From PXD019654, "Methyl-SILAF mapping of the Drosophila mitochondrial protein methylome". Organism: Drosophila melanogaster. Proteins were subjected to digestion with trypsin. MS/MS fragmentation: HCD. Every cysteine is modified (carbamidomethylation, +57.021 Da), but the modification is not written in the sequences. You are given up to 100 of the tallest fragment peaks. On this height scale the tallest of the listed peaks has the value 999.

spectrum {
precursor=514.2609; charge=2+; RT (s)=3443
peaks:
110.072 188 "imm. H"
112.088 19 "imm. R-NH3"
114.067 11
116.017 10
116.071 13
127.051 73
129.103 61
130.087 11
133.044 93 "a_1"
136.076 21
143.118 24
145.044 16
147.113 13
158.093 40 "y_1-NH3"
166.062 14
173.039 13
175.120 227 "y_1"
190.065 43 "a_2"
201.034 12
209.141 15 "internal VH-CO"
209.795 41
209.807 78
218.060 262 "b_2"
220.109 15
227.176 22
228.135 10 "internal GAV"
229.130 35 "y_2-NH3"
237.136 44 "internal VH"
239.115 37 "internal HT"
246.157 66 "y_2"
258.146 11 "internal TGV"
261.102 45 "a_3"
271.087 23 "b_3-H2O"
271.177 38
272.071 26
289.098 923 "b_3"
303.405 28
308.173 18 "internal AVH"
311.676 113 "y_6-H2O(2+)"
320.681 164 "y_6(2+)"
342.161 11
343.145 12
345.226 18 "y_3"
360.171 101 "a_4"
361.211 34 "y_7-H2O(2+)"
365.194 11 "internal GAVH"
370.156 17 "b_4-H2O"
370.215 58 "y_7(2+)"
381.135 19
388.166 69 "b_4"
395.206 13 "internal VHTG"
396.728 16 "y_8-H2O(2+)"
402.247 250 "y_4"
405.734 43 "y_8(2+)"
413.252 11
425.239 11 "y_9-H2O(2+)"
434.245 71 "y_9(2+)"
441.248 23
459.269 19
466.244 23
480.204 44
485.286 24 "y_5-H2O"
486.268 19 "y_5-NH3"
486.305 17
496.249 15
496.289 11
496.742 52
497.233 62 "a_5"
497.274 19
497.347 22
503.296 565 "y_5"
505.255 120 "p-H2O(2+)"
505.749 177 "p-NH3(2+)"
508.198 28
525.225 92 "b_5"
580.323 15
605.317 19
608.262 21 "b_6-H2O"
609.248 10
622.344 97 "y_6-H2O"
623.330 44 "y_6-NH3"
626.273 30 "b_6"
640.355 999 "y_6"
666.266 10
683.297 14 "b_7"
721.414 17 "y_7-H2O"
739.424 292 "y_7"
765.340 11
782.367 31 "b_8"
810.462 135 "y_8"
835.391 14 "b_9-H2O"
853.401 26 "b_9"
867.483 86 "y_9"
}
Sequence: CGAVHTGVAR
Assignment confidence: very high
Lower-ranked matches: none
Chemical formula: C41H70N16O13S
Calculated monoisotopic mass: 1026.5029 Da
Precursor mass error: +4.2 ppm
Explained intensity: 86%
Cleavages seen: 9 of 9
Source protein: ATP synthase subunit gamma, mitochondrial (ATPsyngamma, O01666)
Location: 105-114
Species: Drosophila melanogaster
Measured neutral mass: 1026.507 Da
Termini: one end was not made by the enzyme